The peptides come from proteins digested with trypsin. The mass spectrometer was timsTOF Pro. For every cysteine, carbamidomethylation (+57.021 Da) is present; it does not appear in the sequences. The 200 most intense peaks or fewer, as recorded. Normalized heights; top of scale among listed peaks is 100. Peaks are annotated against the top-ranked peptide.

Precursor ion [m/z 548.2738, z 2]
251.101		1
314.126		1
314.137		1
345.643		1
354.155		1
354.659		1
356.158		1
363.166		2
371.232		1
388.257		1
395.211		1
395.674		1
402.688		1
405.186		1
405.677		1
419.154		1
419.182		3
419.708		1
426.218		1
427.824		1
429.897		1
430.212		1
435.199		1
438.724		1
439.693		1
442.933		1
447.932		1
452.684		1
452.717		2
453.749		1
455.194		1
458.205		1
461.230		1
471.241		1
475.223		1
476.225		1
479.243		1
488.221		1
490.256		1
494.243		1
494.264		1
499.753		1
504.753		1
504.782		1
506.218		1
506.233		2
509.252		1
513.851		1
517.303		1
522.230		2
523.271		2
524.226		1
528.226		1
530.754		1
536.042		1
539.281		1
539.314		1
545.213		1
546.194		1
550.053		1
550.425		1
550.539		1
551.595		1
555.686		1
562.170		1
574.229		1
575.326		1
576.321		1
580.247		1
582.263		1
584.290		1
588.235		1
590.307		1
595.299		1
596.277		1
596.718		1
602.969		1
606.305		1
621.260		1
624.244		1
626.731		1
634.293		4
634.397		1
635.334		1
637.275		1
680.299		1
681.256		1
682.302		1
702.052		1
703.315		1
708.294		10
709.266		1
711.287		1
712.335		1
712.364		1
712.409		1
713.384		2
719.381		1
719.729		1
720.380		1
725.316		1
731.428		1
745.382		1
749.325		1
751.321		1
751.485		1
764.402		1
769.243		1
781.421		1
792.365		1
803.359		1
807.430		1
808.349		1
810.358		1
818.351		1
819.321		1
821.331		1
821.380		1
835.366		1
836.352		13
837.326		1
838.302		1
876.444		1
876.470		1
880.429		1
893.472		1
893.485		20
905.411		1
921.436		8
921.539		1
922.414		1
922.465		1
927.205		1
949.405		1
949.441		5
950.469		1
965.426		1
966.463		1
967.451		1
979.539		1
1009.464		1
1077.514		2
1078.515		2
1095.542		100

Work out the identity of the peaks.
| m/z | ion |
|---|---|
| 345.643 | b6-H2O^2+ |
| 371.232 | y3-NH3 |
| 388.257 | y3 |
| 435.199 | internal DYR |
| 475.223 | b8^2+ |
| 504.753 | y8^2+ |
| 506.233 | internal YRGE |
| 517.303 | y4 |
| 522.230 | b4 |
| 680.299 | a6 |
| 708.294 | b6 |
| 712.409 | y6-H2O |
| 818.351 | b7-H2O |
| 819.321 | b7-NH3 |
| 836.352 | b7 |
| 893.485 | y7 |
| 949.441 | b8 |
| 1095.542 | parent |

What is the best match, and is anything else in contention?
1. SDYRGEQLK (99%)

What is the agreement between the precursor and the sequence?
The error is -2.4 ppm, given a calculated m/z of 548.2751.

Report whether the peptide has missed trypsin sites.
The peptide has 1, after R4.

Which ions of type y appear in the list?
y3, y4, y7 and y8.

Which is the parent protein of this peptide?
Organic solvent resistance transport system Ttg2D protein (CCNA_03807, A0A0H3CD94), residues 126 to 134.